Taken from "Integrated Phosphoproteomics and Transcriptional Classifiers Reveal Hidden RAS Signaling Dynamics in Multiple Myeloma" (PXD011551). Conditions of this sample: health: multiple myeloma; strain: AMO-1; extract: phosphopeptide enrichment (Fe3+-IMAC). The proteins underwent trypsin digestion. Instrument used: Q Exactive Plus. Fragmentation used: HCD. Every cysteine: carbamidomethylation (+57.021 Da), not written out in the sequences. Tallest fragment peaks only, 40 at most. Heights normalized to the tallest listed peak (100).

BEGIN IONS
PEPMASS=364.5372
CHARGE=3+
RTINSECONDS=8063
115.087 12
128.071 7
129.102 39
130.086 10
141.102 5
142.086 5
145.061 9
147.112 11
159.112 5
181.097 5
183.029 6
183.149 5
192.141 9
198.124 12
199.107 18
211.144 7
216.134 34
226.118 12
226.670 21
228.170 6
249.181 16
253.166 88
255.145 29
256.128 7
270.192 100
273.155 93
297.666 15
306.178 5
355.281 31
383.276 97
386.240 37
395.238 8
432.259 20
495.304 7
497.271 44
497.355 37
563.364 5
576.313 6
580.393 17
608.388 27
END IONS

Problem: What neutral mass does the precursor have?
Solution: M = (m/z − 1.00728) × 3 = 1090.590 Da.

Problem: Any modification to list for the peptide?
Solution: Yes - phosphorylation on S8.

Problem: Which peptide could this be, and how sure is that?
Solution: LRLPQIGS(+79.97)K (prob. 99%)

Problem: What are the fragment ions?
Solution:
270.19  b_2
383.28  b_3
273.16  y_3-H3PO4
253.17  b_2-NH3
129.10  y_1-H2O
386.24  y_4-H3PO4
216.13  y_2-H3PO4
355.28  a_3
608.39  b_5
580.39  a_5
226.12  internal PQ
198.12  internal PQ-CO
147.11  y_1
130.09  y_1-NH3
192.14  b_3^2
495.30  internal RLPQ
211.14  internal LP
183.15  internal LP-CO
306.18  y_6-H3PO4^2

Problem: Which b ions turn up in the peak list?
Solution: b2, b3 and b5.